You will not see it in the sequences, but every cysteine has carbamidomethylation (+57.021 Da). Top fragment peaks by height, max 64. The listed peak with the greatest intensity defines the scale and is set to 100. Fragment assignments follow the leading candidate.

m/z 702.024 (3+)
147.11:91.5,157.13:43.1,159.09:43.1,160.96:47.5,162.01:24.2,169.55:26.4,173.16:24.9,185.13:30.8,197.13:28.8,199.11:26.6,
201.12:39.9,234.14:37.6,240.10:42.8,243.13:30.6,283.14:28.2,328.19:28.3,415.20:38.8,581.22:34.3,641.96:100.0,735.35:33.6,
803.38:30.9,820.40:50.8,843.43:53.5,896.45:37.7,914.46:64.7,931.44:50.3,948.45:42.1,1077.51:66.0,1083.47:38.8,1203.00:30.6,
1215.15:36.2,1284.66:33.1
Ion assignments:
ion	m/z
y(1) +K	147.11
y(2) +S	234.14
y(7)	820.40
y(8) +Q	948.45
y(9) +E	1077.51
b(2) +TP	199.11
b(8)	843.43
b(9) +A	914.46
b(12) +LEQ	1284.66
y(7)-NH3	803.38
y(8)-NH3	931.44
b(9)-H2O	896.45
internal-AL-CO	157.13
internal-AL	185.13
internal-TV	201.12
internal-LE	243.13
internal-VLD	328.19
internal-PM(+15.99)GI	415.20
Candidate: TPM(+15.99)GIVLDALEQQEETVSK
Confidence: probable, 90%
Modifications: oxidation on M3
Source protein: PRA1 family protein (ARL6IP5, A0A8C0S516)
Precursor neutral mass: 2103.050 Da
Order taken from the database: T1-P2, M3-D8, Q13-V17

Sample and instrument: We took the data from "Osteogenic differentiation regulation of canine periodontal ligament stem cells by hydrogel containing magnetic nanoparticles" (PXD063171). Biological source: Canis lupus lupus. Conditions of this sample: material: periodontal ligament stem cells. Protein cleavage by trypsin. Acquisition was done on Q Exactive.